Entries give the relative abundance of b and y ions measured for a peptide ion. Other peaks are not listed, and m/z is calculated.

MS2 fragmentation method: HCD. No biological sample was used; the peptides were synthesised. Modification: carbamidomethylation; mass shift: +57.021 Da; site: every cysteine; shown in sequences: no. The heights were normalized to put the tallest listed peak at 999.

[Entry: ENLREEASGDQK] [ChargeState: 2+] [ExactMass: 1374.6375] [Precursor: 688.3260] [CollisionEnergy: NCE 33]
147.11, 252 <y1>; 244.09, 78 <b2>; 275.17, 287 <y2>
390.20, 28 <y3>; 447.22, 62 <y4>; 513.28, 32 <b4>
534.25, 87 <y5>; 551.24, 41 <b10++>; 566.78, 26 <y10++>
605.29, 67 <y6>; 623.80, 63 <y11++>; 642.32, 30 <b5>
734.33, 28 <y7>; 771.36, 150 <b6>; 842.40, 137 <b7>
929.43, 105 <b8>; 986.45, 140 <b9>; 1101.48, 999 <b10>
1229.54, 234 <b11>
$$$$

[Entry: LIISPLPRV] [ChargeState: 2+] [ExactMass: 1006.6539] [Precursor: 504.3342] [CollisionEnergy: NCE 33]
118.09, 1 <y1>; 227.18, 776 <b2>; 242.67, 3 <y4++>
274.19, 5 <y2>; 291.19, 317 <y5++>; 334.71, 59 <y6++>
340.26, 58 <b3>; 371.24, 200 <y3>; 391.25, 2 <y7++>
427.29, 34 <b4>; 484.32, 46 <y4>; 524.34, 3 <b5>
581.38, 724 <y5>; 637.43, 1 <b6>; 668.41, 761 <y6>
781.49, 999 <y7>; 894.58, 37 <y8>
$$$$

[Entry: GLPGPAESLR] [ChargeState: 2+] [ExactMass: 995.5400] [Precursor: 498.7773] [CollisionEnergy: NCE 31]
171.11, 25 <b2>; 175.12, 14 <y1>; 268.17, 2 <b3>
288.20, 6 <y2>; 325.19, 7 <b4>; 336.69, 372 <y6++>
365.20, 56 <y7++>; 375.24, 41 <y3>; 413.72, 999 <y8++>
470.27, 5 <y9++>; 504.28, 53 <y4>; 575.31, 60 <y5>
672.37, 236 <y6>; 729.39, 350 <y7>; 826.44, 216 <y8>
$$$$

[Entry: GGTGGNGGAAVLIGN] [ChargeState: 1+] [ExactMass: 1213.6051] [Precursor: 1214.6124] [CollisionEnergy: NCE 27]
700.30, 574 <b10>; 799.37, 999 <b11>; 912.45, 886 <b12>
1025.54, 659 <b13>
$$$$

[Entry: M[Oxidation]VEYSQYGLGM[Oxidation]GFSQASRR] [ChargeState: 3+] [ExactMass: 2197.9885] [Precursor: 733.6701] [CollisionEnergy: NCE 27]
175.12, 8 <y1>; 247.11, 266 <b2>; 376.15, 257 <b3>
539.22, 31 <b4>; 556.77, 43 <y10++>; 613.31, 21 <y11++>
626.25, 8 <b5>; 641.82, 172 <y12++>; 723.35, 187 <y13++>
787.38, 127 <y14++>; 830.90, 490 <y15++>; 912.43, 610 <y16++>
917.37, 6 <b7>; 976.95, 999 <y17++>; 1026.48, 112 <y18++>
$$$$

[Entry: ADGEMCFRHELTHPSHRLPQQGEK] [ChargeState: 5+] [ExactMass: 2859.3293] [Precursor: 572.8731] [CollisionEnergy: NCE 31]
147.11, 272 <y1>; 187.07, 604 <b2>; 244.09, 141 <b3>
333.18, 80 <y3>; 373.14, 38 <b4>; 400.22, 28 <y7++>
426.23, 393 <y11+++>; 461.24, 37 <y4>; 471.92, 99 <y12+++>
478.27, 28 <y8++>; 505.60, 37 <y13+++>; 543.29, 104 <y14+++>
546.80, 105 <y9++>; 586.31, 51 <y15+++>; 590.32, 384 <y10++>
631.99, 62 <y16+++>; 638.84, 999 <y11++>; 686.35, 102 <y6>
707.37, 128 <y12++>; 724.31, 48 <b12++>; 733.05, 125 <y18+++>
757.89, 102 <y13++>; 786.39, 312 <y19+++>; 792.84, 89 <b13++>
814.44, 124 <y14++>; 830.07, 339 <y20+++>; 843.39, 149 <b21+++>
884.88, 87 <b15++>; 1276.68, 30 <y11>
$$$$